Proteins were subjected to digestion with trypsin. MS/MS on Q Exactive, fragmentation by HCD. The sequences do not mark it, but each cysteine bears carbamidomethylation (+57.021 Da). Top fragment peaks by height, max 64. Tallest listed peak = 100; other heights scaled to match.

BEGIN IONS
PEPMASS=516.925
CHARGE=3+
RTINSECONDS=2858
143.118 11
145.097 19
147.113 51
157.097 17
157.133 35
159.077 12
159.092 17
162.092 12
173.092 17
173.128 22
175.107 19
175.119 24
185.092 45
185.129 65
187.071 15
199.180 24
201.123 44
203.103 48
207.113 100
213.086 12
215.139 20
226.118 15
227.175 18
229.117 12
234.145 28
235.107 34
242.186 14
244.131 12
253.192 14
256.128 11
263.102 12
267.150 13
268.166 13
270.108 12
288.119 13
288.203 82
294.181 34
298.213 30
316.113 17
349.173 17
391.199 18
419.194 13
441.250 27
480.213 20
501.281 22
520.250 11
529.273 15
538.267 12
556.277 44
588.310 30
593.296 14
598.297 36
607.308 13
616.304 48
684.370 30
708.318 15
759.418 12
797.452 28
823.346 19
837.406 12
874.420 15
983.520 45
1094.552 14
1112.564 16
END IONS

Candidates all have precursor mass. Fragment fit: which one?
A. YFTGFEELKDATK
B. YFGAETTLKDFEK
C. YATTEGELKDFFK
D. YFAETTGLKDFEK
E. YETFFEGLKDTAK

Candidate C: YATTEGELKDFFK. b and y ion matches: 1 for A, 1 for B, 10 for C, 1 for D and 1 for E.

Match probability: 0.99
Interpreted peaks: y1 147.113, a2 207.113, b2 235.107, internal TEG-H2O 270.108, internal TEG 288.119, y2 294.181, internal EGE 316.113, internal KDF 391.199, b4-H2O 419.194, y3 441.250, y4-H2O 538.267, y4 556.277, y10++ 607.308, y5 684.370, y6 797.452, y8 983.520, y9-H2O 1094.552, y9 1112.564